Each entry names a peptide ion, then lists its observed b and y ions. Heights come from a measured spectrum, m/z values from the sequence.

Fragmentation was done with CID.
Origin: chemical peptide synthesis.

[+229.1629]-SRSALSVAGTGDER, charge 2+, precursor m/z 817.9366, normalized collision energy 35
304.162   51 = y2+
473.303   4 = b2+
501.301   2 = b8++
529.811   1 = b9++
560.335   1 = b3+
577.258   1 = y5+
608.846   1 = b11++
631.372   1 = b4+
634.279   3 = y6+
659.839   2 = y13++
666.359   19 = b12++
705.316   4 = y7+
730.881   9 = b13++
744.457   3 = b5+
831.489   1 = b6+
891.417   3 = y9+
930.557   3 = b7+
1001.594   4 = b8+
1004.501   2 = y10+
1058.616   2 = b9+
1075.538   3 = y11+
1159.663   1 = b10+
1162.570   8 = y12+
1216.685   1 = b11+
1331.712   100 = b12+
1460.754   9 = b13+

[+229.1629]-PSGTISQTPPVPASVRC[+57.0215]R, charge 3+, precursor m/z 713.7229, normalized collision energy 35
295.663   1 = y4++
335.150   3 = y2+
339.179   2 = y5++
414.255   9 = b2+
423.224   18 = y7++
471.276   5 = b3+
491.251   2 = y3+
521.285   9 = y9++
569.811   100 = y10++
572.324   24 = b4+
590.319   5 = y4+
620.335   14 = y11++
677.351   14 = y5+
684.364   9 = y12++
685.408   39 = b5+
727.880   9 = y13++
748.388   3 = y6+
772.440   18 = b6+
784.422   7 = y14++
834.946   5 = y15++
845.441   39 = y7+
863.457   7 = y16++
900.499   29 = b7+
903.010   9 = b16++
906.973   8 = y17++
944.509   4 = y8+
983.025   26 = b17++
1001.547   62 = b8+
1041.562   14 = y9+
1098.599   1 = b9+
1138.615   14 = y10+
1239.663   1 = y11+
1294.720   4 = b11+

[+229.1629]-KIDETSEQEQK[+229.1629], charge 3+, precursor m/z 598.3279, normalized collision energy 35
252.671   1 = y2++
317.192   3 = y3++
358.265   1 = b1+
376.276   47 = y1+
381.221   12 = y4++
408.737   3 = b5++
445.743   8 = y5++
452.253   6 = b6++
471.349   3 = b2+
489.259   10 = y6++
504.334   56 = y2+
516.774   21 = b7++
539.783   4 = y7++
580.803   80 = b8++
586.376   46 = b3+
633.377   29 = y3+
645.325   100 = b9++
661.817   1 = y9++
709.354   35 = b10++
715.419   4 = b4+
718.359   2 = y10++
761.435   13 = y4+
816.466   9 = b5+
890.478   2 = y5+
903.498   7 = b6+
977.510   2 = y6+
1032.541   10 = b7+
1160.600   2 = b8+
1289.642   1 = b9+

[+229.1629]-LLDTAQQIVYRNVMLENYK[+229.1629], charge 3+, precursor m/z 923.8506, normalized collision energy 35
343.254   8 = b1+
376.276   8 = y1+
456.338   7 = b2+
539.339   8 = y2+
571.365   40 = b3+
653.382   18 = y3+
672.413   7 = b4+
698.384   3 = y9++
743.450   7 = b5+
765.946   6 = b11++
779.916   4 = y10++
782.425   13 = y4+
822.967   5 = b12++
829.450   6 = y11++
871.509   9 = b6+
872.501   17 = b13++
885.992   3 = y12++
895.509   12 = y5+
938.022   14 = b14++
950.022   5 = y13++
994.564   11 = b15++
999.567   9 = b7+
1014.051   7 = y14++
1026.549   14 = y6+
1049.569   11 = y15++
1059.085   23 = b16++
1100.093   100 = y16++
1112.651   8 = b8+
1116.106   16 = b17++
1125.618   5 = y7+
1157.607   28 = y17++
1197.638   8 = b18++
1211.720   10 = b9+
1214.149   40 = y18++
1239.661   9 = y8+
1374.783   3 = b10+
1395.762   1 = y9+
1558.825   1 = y10+
1743.995   1 = b13+

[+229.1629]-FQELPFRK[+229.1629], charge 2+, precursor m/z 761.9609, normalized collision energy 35
376.276   61 = y1+
377.239   32 = b1+
388.753   2 = y4++
445.295   30 = y5++
505.297   27 = b2+
509.816   6 = y6++
532.377   10 = y2+
573.845   8 = y7++
574.327   22 = b7++
634.340   100 = b3+
679.445   6 = y3+
747.424   64 = b4+
776.498   58 = y4+
844.477   5 = b5+
889.582   82 = y5+
991.545   8 = b6+
1018.625   21 = y6+
1146.683   35 = y7+
1147.646   53 = b7+

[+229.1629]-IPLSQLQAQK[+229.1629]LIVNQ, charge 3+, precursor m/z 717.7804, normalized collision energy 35
261.119   8 = y2+
343.254   2 = b1+
360.188   6 = y3+
473.272   2 = y4+
553.391   1 = b3+
571.858   1 = y8++
586.356   4 = y5+
635.888   1 = y9++
768.482   2 = b5+
783.493   21 = b10++
840.035   27 = b11++
881.566   1 = b6+
896.577   68 = b12++
943.614   1 = y6+
946.111   100 = b13++
1003.132   16 = b14++

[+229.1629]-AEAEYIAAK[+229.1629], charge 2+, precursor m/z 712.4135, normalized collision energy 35
301.207   22 = b1+
376.276   58 = y1+
430.250   71 = b2+
447.313   68 = y2+
501.287   24 = b3+
518.350   100 = y3+
562.313   10 = y8++
630.330   87 = b4+
631.434   58 = y4+
793.393   92 = b5+
794.497   80 = y5+
906.477   79 = b6+
923.540   41 = y6+
977.514   72 = b7+
994.577   69 = y7+
1048.551   50 = b8+
1123.620   34 = y8+